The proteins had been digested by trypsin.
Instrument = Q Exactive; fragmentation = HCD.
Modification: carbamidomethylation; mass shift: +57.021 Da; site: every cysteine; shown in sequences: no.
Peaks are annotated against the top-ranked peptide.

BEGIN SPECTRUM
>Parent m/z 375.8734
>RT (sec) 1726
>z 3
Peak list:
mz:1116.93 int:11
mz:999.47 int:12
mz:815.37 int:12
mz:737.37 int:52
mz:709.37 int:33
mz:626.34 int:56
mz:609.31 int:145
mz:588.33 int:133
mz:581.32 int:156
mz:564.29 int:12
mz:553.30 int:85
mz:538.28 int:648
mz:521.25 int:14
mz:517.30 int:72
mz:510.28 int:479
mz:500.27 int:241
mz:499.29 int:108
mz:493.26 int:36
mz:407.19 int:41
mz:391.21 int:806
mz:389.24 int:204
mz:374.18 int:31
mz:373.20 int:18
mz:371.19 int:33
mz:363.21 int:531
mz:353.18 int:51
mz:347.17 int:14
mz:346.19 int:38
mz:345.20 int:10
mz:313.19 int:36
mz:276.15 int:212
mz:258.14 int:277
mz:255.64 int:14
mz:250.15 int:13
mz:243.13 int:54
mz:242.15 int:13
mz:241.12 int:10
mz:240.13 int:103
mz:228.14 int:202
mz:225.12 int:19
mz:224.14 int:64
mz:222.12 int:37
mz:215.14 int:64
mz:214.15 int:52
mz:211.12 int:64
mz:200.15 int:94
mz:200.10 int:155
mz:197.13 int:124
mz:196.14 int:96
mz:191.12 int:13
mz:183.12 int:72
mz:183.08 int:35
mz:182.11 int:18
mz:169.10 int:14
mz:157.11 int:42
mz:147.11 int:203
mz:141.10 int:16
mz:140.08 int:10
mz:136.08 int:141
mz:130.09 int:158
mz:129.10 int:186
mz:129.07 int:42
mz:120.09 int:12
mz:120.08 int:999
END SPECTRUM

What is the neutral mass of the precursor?
The expression (m/z − 1.00728) × 3 evaluates to 1124.598 Da.

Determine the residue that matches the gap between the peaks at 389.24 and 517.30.
That is a gap of 128.06, so it matches glutamine (Q) (residue mass 128.06).

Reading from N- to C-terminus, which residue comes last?
Lysine, K.

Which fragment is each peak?
imm. F (120.08), y1-H2O (129.10), y1-NH3 (130.09), imm. Y (136.08), y1 (147.11), int. AQ (200.10), a2 (200.15), b2-NH3 (211.12), int. QI-CO (214.15), int. IE-CO (215.14), int. IE-H2O (225.12), b2 (228.14), int. QI (242.15), int. IE (243.13), y4-H2O²⁺ (250.15), y2-H2O (258.14), y2 (276.15), int. AQI (313.19), int. FAQ (347.17), int. QIE-H2O (353.18), a3 (363.21), int. QIE (371.19), b3-H2O (373.20), b3-NH3 (374.18), y3 (389.24), b3 (391.21), y4-H2O (499.29), y4-NH3 (500.27), a4 (510.28), y4 (517.30), b4-NH3 (521.25), b4 (538.28), a5 (581.32), y5 (588.33), b5 (609.31), a6 (709.37), b6 (737.37)

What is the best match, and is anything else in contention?
1) RAYFAQIEK (confident)

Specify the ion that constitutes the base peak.
m/z 120.08 is assigned as imm. F, that is, the immonium ion of phenylalanine.